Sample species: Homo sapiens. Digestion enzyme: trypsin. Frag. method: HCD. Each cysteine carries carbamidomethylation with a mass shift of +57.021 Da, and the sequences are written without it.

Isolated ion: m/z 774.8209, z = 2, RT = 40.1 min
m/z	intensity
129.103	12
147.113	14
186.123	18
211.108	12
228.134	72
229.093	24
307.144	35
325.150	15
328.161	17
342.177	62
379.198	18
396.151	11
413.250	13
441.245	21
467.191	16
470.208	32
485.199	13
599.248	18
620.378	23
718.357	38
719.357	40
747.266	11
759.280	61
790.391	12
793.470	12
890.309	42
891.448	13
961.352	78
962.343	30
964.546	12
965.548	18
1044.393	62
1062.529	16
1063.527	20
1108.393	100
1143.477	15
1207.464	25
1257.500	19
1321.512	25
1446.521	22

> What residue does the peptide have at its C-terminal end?
K = lysine.

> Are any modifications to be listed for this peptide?
Yes. Modification entry: oxidation on M5.

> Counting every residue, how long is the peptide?
12 residues in total.

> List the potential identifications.
INNVM[Oxidation]AMCEYCK
Conf.: high, 99%

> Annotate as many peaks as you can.
147.113 = y1; 307.144 = y2; 470.208 = y3; 599.248 = y4; 759.280 = y5; 961.352 = y7; 1108.393 = y8; 1207.464 = y9; 1321.512 = y10; 228.134 = b2; 342.177 = b3; 441.245 = b4; 129.103 = y1-H2O; 1044.393 = y8-CH4SO; 1257.500 = y10-CH4SO; 211.108 = b2-NH3; 325.150 = b3-NH3; 413.250 = a4; 229.093 = NN internal; 328.161 = NNV internal

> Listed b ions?
b2, b3 and b4.

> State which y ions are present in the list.
y1, y2, y3, y4, y5, y7, y8, y9 and y10.

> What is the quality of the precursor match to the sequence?
The expected m/z is 774.8193, making the error +2.0 ppm.